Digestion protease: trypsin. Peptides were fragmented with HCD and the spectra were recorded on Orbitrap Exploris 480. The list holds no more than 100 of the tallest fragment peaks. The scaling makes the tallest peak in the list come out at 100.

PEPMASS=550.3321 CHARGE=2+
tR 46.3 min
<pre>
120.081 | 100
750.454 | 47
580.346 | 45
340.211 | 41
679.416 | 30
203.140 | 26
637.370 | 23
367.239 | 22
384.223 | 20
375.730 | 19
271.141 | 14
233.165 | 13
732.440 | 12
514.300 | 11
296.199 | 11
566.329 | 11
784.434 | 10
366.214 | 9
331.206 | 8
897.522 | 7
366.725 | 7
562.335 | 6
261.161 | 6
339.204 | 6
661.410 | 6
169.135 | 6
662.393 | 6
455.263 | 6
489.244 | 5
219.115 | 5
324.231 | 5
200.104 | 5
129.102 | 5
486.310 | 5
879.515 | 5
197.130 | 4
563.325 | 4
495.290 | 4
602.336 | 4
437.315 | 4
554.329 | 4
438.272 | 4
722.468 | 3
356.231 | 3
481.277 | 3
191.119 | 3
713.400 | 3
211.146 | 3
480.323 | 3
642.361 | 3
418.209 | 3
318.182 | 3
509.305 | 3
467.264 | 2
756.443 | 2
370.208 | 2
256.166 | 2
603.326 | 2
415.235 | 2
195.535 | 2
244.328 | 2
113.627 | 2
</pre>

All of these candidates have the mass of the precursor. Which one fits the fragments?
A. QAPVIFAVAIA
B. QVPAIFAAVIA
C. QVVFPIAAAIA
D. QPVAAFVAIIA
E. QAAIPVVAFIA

E, sequence QAAIPVVAFIA. Counting the matched b and y ions gives 4 for A, 3 for B, 2 for C, 5 for D and 9 for E.

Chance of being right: 0.99
Assigned peaks: imm. F = 120.081, internal PV-CO = 169.135, internal AF-CO = 191.119, internal PV = 197.130, b(2)+ = 200.104, y(2)+ = 203.140, internal IP = 211.146, internal AF = 219.115, internal FI-CO = 233.165, internal AAI = 256.166, internal FI = 261.161, b(3)+ = 271.141, internal PVV = 296.199, internal VAF = 318.182, a(4)+ = 356.231, b(4)-H2O+ = 366.214, b(4)+ = 384.223, b(5)+ = 481.277, internal PVVAF = 514.300, b(6)-H2O+ = 562.335, b(6)-NH3+ = 563.325, b(6)+ = 580.346, b(7)-H2O+ = 661.410, b(7)-NH3+ = 662.393, b(7)+ = 679.416, b(8)-H2O+ = 732.440, b(8)+ = 750.454, b(9)-H2O+ = 879.515, b(9)+ = 897.522